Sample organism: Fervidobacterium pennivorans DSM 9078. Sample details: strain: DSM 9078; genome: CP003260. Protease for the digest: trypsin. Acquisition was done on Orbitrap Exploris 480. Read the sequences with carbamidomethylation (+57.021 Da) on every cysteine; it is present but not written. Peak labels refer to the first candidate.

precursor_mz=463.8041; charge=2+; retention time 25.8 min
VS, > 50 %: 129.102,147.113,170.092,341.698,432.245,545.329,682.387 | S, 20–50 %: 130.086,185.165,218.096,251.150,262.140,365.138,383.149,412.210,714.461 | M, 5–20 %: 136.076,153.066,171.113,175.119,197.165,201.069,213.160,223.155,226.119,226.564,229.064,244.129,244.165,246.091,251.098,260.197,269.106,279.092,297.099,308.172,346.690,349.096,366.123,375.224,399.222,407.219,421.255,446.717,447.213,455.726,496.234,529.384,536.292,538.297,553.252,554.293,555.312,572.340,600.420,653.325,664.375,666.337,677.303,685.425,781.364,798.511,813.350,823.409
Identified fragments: 129.102 (y1-H2O), 130.086 (y1-NH3), 147.113 (y1), 244.165 (y2), 555.312 (y5-NH3), 572.340 (y5), 685.425 (y6), 798.511 (y7)
Call: KLIINTPK, probability 90%
Modified residues: none
Calculated monoisotopic mass: 925.5961 Da
Source protein: Uncharacterized protein (Ferpe_0322, H9UAC0)
Residues: 235-242
Protein's organism: Fervidobacterium pennivorans
Likely interfering peptide: NMHIGIDK/2 at m/z 464.24, with 246.091 (b2), 262.140 (y2), 375.224 (y3), 383.149 (b3), 432.245 (y4), 496.234 (b4), 545.329 (y5), 553.252 (b5), 666.337 (b6), 682.387 (y6), 781.364 (b7)